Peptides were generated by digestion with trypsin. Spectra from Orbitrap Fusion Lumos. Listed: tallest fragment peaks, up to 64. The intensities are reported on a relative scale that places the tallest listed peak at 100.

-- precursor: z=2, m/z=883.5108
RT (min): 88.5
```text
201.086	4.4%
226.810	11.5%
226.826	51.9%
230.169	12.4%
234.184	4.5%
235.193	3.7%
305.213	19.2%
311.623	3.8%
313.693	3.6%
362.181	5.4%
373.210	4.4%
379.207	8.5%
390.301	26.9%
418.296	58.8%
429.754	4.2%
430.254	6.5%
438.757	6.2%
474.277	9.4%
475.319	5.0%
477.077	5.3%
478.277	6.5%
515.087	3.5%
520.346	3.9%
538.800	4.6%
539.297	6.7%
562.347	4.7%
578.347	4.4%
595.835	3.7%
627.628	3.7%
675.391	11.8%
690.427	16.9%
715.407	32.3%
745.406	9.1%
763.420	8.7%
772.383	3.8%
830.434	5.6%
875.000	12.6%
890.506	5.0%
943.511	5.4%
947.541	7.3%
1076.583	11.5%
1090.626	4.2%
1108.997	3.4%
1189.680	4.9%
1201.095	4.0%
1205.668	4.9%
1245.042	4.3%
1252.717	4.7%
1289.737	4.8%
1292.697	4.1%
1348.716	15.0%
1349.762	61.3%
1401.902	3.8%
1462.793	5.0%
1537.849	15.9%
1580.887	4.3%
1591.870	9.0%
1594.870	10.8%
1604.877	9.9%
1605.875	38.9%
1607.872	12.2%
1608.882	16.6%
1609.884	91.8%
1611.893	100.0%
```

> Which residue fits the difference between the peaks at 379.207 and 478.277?
Taking the difference yields 99.070, in agreement with valine (V), residue mass 99.068.

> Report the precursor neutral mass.
That works out to 1765.007 Da: (m/z − 1.00728) × 2.

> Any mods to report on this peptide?
Yes, it carries a TMTpro tag on the N-terminus.

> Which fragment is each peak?
mz,ion
379.207,y3 +FGR
478.277,y4 +V
690.427,y6 +LV
890.506,y8 +AE
1090.626,y10 +SL
1348.716,y13 +GSN
418.296,b1 +[TMTpro]-L
475.319,b2 +G
562.347,b3 +S
763.420,b5 +NS
947.541,b7 +LA
1076.583,b8 +E
1189.680,b9 +L
1591.870,b13
362.181,y3-NH3
745.406,b5-H2O
390.301,a1
875.000,precursor-NH3++
305.213,intact tag

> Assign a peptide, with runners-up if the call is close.
[TMTpro]-LGSNSLAELVVFGR
Assignment confidence: almost certain
Not ruled out: none found

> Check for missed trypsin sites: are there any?
Zero.

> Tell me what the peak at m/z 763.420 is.
mz=763.420; ion=b5; description=the first 5 residues (LGSNS), charge 1+

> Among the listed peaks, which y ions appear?
y3, y4, y6, y8, y10 and y13.